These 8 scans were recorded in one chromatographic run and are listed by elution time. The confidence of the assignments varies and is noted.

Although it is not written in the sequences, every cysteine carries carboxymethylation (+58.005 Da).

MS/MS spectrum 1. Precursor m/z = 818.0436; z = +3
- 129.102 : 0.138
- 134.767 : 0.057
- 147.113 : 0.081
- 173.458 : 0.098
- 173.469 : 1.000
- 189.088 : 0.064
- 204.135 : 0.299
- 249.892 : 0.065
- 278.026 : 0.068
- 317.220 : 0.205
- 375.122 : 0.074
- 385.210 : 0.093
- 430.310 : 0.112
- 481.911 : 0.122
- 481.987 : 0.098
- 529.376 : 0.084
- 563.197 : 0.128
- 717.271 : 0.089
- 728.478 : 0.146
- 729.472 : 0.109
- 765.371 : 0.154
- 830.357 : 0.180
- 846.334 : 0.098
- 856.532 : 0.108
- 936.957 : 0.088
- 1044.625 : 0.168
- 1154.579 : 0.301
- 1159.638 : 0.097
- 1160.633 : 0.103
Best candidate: TSGSDDPGICSNTDSTQAQVLLGK (secure)
Error: +0.8 ppm
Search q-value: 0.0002
Order not shown by the fragments: T1-S2, G3-D6, P7-G8, C10-T13, D14-T16, Q17-Q19, V20-L21
Ions assigned:
- 129.102 : 0.138 "y1-H2O"
- 134.767 : 0.057 "n/a"
- 147.113 : 0.081 "y1"
- 173.458 : 0.098 "n/a"
- 173.469 : 1.000 "n/a"
- 189.088 : 0.064 "b2"
- 204.135 : 0.299 "y2"
- 249.892 : 0.065 "n/a"
- 278.026 : 0.068 "n/a"
- 317.220 : 0.205 "y3"
- 375.122 : 0.074 "n/a"
- 385.210 : 0.093 "n/a"
- 430.310 : 0.112 "n/a"
- 481.911 : 0.122 "n/a"
- 481.987 : 0.098 "n/a"
- 529.376 : 0.084 "y5"
- 563.197 : 0.128 "b6"
- 717.271 : 0.089 "b8"
- 728.478 : 0.146 "n/a"
- 729.472 : 0.109 "n/a"
- 765.371 : 0.154 "n/a"
- 830.357 : 0.180 "b9"
- 846.334 : 0.098 "n/a"
- 856.532 : 0.108 "y8"
- 936.957 : 0.088 "y18-NH3(2+)"
- 1044.625 : 0.168 "n/a"
- 1154.579 : 0.301 "n/a"
- 1159.638 : 0.097 "y11"
- 1160.633 : 0.103 "y11 isotope"

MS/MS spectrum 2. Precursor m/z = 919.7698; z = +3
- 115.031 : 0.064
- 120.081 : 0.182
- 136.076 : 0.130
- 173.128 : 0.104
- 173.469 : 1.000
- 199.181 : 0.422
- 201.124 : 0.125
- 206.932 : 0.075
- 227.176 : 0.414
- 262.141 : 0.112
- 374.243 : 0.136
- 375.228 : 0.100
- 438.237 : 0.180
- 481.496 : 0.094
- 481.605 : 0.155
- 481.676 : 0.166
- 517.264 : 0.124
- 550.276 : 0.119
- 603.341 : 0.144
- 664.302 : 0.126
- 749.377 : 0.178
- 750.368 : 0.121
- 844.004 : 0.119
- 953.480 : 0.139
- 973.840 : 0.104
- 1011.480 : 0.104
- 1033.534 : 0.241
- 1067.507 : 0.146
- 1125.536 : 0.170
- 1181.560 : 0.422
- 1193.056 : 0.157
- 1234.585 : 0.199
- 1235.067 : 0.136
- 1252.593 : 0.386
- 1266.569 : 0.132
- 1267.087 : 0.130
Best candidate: ILFYNDEQDKEQSNPSM(+15.99)VLDIDK (probable)
Error: +0.9 ppm
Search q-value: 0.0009
Order not shown by the fragments: Y4-Q12, S13-N14, P15-V18, L19-D20, D22-K23
Ions assigned:
- 115.031 : 0.064 "n/a"
- 120.081 : 0.182 "F immonium"
- 136.076 : 0.130 "Y immonium"
- 173.128 : 0.104 "n/a"
- 173.469 : 1.000 "n/a"
- 199.181 : 0.422 "a2"
- 201.124 : 0.125 "n/a"
- 206.932 : 0.075 "n/a"
- 227.176 : 0.414 "b2"
- 262.141 : 0.112 "y2"
- 374.243 : 0.136 "b3"
- 375.228 : 0.100 "y3"
- 438.237 : 0.180 "n/a"
- 481.496 : 0.094 "n/a"
- 481.605 : 0.155 "n/a"
- 481.676 : 0.166 "n/a"
- 517.264 : 0.124 "y9(2+)"
- 550.276 : 0.119 "n/a"
- 603.341 : 0.144 "y5"
- 664.302 : 0.126 "n/a"
- 749.377 : 0.178 "n/a"
- 750.368 : 0.121 "n/a"
- 844.004 : 0.119 "n/a"
- 953.480 : 0.139 "n/a"
- 973.840 : 0.104 "n/a"
- 1011.480 : 0.104 "n/a"
- 1033.534 : 0.241 "y9"
- 1067.507 : 0.146 "n/a"
- 1125.536 : 0.170 "b19-H2O(2+)"
- 1181.560 : 0.422 "n/a"
- 1193.056 : 0.157 "n/a"
- 1234.585 : 0.199 "y11"
- 1235.067 : 0.136 "n/a"
- 1252.593 : 0.386 "n/a"
- 1266.569 : 0.132 "n/a"
- 1267.087 : 0.130 "n/a"
Likely interfering peptide: SISISVAGGGGGFGAAGGFGGR (2+, m/z 919.96): b2 201.124, y6 550.276, y9 749.377, y13 1067.507, y16 1252.593

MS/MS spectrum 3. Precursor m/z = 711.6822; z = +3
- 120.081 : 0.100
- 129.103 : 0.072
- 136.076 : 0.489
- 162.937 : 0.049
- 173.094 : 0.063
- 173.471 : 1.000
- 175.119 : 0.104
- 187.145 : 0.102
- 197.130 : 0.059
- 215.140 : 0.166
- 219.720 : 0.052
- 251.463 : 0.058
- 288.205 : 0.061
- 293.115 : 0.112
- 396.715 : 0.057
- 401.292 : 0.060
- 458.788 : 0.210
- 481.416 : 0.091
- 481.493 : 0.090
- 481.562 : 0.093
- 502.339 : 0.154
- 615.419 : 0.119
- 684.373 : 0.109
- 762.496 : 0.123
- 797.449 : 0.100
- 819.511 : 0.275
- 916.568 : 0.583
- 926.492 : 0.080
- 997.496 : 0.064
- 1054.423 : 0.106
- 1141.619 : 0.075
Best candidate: ATYEKECGNYPGFLTILR (secure)
Error: -0.0 ppm
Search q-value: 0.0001
Order not shown by the fragments: A1-T2, Y3-N9
Ions assigned:
- 120.081 : 0.100 "F immonium"
- 129.103 : 0.072 "n/a"
- 136.076 : 0.489 "Y immonium"
- 162.937 : 0.049 "n/a"
- 173.094 : 0.063 "b2"
- 173.471 : 1.000 "n/a"
- 175.119 : 0.104 "y1"
- 187.145 : 0.102 "internal LT-CO"
- 197.130 : 0.059 "internal LT-H2O"
- 215.140 : 0.166 "internal LT"
- 219.720 : 0.052 "n/a"
- 251.463 : 0.058 "n/a"
- 288.205 : 0.061 "y2"
- 293.115 : 0.112 "internal YE"
- 396.715 : 0.057 "n/a"
- 401.292 : 0.060 "y3"
- 458.788 : 0.210 "y8(2+)"
- 481.416 : 0.091 "n/a"
- 481.493 : 0.090 "n/a"
- 481.562 : 0.093 "n/a"
- 502.339 : 0.154 "y4"
- 615.419 : 0.119 "y5"
- 684.373 : 0.109 "n/a"
- 762.496 : 0.123 "y6"
- 797.449 : 0.100 "n/a"
- 819.511 : 0.275 "y7"
- 916.568 : 0.583 "y8"
- 926.492 : 0.080 "n/a"
- 997.496 : 0.064 "n/a"
- 1054.423 : 0.106 "b9"
- 1141.619 : 0.075 "n/a"

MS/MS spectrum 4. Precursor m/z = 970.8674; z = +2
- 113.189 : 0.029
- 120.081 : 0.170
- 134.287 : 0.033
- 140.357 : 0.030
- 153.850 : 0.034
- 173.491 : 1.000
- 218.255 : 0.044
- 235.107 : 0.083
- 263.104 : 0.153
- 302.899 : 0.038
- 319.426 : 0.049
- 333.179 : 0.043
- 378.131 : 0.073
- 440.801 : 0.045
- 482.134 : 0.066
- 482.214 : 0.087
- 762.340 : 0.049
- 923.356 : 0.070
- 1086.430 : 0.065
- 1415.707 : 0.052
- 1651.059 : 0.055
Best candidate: FDFDDGGTYCGGWEEGK (probable)
Error: -0.2 ppm
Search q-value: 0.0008
Order not shown by the fragments: F1-D2, F3-T8, G11-E14, E15-K17
Ions assigned:
- 113.189 : 0.029 "n/a"
- 120.081 : 0.170 "F immonium"
- 134.287 : 0.033 "n/a"
- 140.357 : 0.030 "n/a"
- 153.850 : 0.034 "n/a"
- 173.491 : 1.000 "n/a"
- 218.255 : 0.044 "n/a"
- 235.107 : 0.083 "a2"
- 263.104 : 0.153 "b2"
- 302.899 : 0.038 "n/a"
- 319.426 : 0.049 "n/a"
- 333.179 : 0.043 "y3"
- 378.131 : 0.073 "internal DFD"
- 440.801 : 0.045 "n/a"
- 482.134 : 0.066 "n/a"
- 482.214 : 0.087 "n/a"
- 762.340 : 0.049 "y7"
- 923.356 : 0.070 "y8"
- 1086.430 : 0.065 "y9"
- 1415.707 : 0.052 "n/a"
- 1651.059 : 0.055 "n/a"

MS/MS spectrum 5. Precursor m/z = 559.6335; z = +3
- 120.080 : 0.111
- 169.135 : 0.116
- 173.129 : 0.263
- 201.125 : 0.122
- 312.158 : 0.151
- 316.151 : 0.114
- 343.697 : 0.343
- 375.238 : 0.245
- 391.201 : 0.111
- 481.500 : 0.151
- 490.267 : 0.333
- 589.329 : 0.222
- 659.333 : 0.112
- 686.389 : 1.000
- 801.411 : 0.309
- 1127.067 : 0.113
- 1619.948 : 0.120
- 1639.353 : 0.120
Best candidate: TANYLISIDPVDLSR (probable)
Error: +0.3 ppm
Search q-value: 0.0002
Order not shown by the fragments: T1-I8, L13-R15
Ions assigned:
- 120.080 : 0.111 "n/a"
- 169.135 : 0.116 "n/a"
- 173.129 : 0.263 "internal IS-CO"
- 201.125 : 0.122 "internal IS"
- 312.158 : 0.151 "internal DPV"
- 316.151 : 0.114 "internal SID"
- 343.697 : 0.343 "y6(2+)"
- 375.238 : 0.245 "y3"
- 391.201 : 0.111 "internal NYL"
- 481.500 : 0.151 "n/a"
- 490.267 : 0.333 "y4"
- 589.329 : 0.222 "y5"
- 659.333 : 0.112 "n/a"
- 686.389 : 1.000 "y6"
- 801.411 : 0.309 "y7"
- 1127.067 : 0.113 "n/a"
- 1619.948 : 0.120 "n/a"
- 1639.353 : 0.120 "n/a"

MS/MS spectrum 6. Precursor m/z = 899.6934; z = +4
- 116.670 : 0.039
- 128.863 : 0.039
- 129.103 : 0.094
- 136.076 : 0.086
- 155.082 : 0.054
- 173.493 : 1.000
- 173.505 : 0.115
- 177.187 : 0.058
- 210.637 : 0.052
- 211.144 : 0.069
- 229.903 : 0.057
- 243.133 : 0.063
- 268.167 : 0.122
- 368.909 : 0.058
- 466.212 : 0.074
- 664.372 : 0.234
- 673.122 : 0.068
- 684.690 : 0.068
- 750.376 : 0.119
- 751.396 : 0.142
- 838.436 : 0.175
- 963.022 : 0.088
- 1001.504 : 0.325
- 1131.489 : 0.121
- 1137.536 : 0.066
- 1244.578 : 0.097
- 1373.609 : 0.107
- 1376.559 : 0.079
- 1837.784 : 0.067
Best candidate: KLDDQSEDEALELEGPLITPGSGSIYSSPGLYSK (probable)
Error: -0.6 ppm
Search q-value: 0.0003
Order not shown by the fragments: K1-D8, E9-A10, L13-T19, P20-I25, P29-K34
Ions assigned:
- 116.670 : 0.039 "n/a"
- 128.863 : 0.039 "n/a"
- 129.103 : 0.094 "y1-H2O"
- 136.076 : 0.086 "Y immonium"
- 155.082 : 0.054 "n/a"
- 173.493 : 1.000 "n/a"
- 173.505 : 0.115 "n/a"
- 177.187 : 0.058 "n/a"
- 210.637 : 0.052 "n/a"
- 211.144 : 0.069 "n/a"
- 229.903 : 0.057 "n/a"
- 243.133 : 0.063 "n/a"
- 268.167 : 0.122 "internal GPL"
- 368.909 : 0.058 "n/a"
- 466.212 : 0.074 "b8(2+)"
- 664.372 : 0.234 "y6"
- 673.122 : 0.068 "n/a"
- 684.690 : 0.068 "n/a"
- 750.376 : 0.119 "y15(2+)"
- 751.396 : 0.142 "y7"
- 838.436 : 0.175 "y8"
- 963.022 : 0.088 "n/a"
- 1001.504 : 0.325 "y9"
- 1131.489 : 0.121 "b10"
- 1137.536 : 0.066 "n/a"
- 1244.578 : 0.097 "b11"
- 1373.609 : 0.107 "b12"
- 1376.559 : 0.079 "n/a"
- 1837.784 : 0.067 "n/a"

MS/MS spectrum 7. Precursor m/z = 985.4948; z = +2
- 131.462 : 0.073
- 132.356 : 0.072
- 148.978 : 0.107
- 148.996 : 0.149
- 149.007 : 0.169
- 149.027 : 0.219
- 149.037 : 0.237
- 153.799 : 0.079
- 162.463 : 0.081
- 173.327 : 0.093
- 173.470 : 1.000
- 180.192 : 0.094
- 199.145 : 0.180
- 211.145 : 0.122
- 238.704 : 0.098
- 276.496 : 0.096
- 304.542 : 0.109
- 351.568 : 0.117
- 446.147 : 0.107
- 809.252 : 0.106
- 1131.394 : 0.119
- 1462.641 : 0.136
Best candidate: VVVPIYCTSFLAVEEDK (uncertain)
Ions assigned:
- 131.462 : 0.073 "n/a"
- 132.356 : 0.072 "n/a"
- 148.978 : 0.107 "n/a"
- 148.996 : 0.149 "n/a"
- 149.007 : 0.169 "n/a"
- 149.027 : 0.219 "n/a"
- 149.037 : 0.237 "n/a"
- 153.799 : 0.079 "n/a"
- 162.463 : 0.081 "n/a"
- 173.327 : 0.093 "n/a"
- 173.470 : 1.000 "n/a"
- 180.192 : 0.094 "n/a"
- 199.145 : 0.180 "b2"
- 211.145 : 0.122 "n/a"
- 238.704 : 0.098 "n/a"
- 276.496 : 0.096 "n/a"
- 304.542 : 0.109 "n/a"
- 351.568 : 0.117 "n/a"
- 446.147 : 0.107 "n/a"
- 809.252 : 0.106 "n/a"
- 1131.394 : 0.119 "n/a"
- 1462.641 : 0.136 "y12"

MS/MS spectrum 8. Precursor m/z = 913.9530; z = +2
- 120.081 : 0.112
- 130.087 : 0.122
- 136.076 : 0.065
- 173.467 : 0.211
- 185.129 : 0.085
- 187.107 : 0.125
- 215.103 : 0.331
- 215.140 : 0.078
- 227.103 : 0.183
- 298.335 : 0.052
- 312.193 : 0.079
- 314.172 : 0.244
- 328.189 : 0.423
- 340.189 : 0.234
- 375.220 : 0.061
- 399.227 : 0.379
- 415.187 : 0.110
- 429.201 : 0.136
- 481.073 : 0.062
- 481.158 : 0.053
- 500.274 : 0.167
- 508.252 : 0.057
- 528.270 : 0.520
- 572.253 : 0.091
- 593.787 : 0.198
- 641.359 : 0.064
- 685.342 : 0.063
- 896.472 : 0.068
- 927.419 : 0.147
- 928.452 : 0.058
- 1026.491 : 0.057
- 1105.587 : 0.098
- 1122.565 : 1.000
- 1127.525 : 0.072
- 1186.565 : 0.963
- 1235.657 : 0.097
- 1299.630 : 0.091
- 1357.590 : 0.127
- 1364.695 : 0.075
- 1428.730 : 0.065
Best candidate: DVLAEIPEQFLSYM(+15.99)R (secure)
Error: -0.3 ppm
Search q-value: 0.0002
Order not shown by the fragments: D1-V2, P7-F10, S12-R15
Ions assigned:
- 120.081 : 0.112 "F immonium"
- 130.087 : 0.122 "n/a"
- 136.076 : 0.065 "Y immonium"
- 173.467 : 0.211 "n/a"
- 185.129 : 0.085 "internal LA"
- 187.107 : 0.125 "a2"
- 215.103 : 0.331 "b2"
- 215.140 : 0.078 "n/a"
- 227.103 : 0.183 "internal PE"
- 298.335 : 0.052 "n/a"
- 312.193 : 0.079 "n/a"
- 314.172 : 0.244 "internal LAE"
- 328.189 : 0.423 "b3"
- 340.189 : 0.234 "internal EIP"
- 375.220 : 0.061 "n/a"
- 399.227 : 0.379 "b4"
- 415.187 : 0.110 "n/a"
- 429.201 : 0.136 "n/a"
- 481.073 : 0.062 "n/a"
- 481.158 : 0.053 "n/a"
- 500.274 : 0.167 "a5"
- 508.252 : 0.057 "y4-CH4SO"
- 528.270 : 0.520 "b5"
- 572.253 : 0.091 "y4"
- 593.787 : 0.198 "y9(2+)"
- 641.359 : 0.064 "b6"
- 685.342 : 0.063 "y5"
- 896.472 : 0.068 "y7-CH4SO"
- 927.419 : 0.147 "n/a"
- 928.452 : 0.058 "n/a"
- 1026.491 : 0.057 "n/a"
- 1105.587 : 0.098 "n/a"
- 1122.565 : 1.000 "y9-CH4SO"
- 1127.525 : 0.072 "n/a"
- 1186.565 : 0.963 "y9"
- 1235.657 : 0.097 "y10-CH4SO"
- 1299.630 : 0.091 "n/a"
- 1357.590 : 0.127 "n/a"
- 1364.695 : 0.075 "y11-CH4SO"
- 1428.730 : 0.065 "n/a"

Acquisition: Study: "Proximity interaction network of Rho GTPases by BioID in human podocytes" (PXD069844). Sample organism: Homo sapiens. The sample: material: immortalized podocytes, streptavidin pulldown; treatment: BioID bait Rac1; genotype: wild type. The peptides result from digestion with trypsin. Spectra were acquired on Orbitrap Fusion.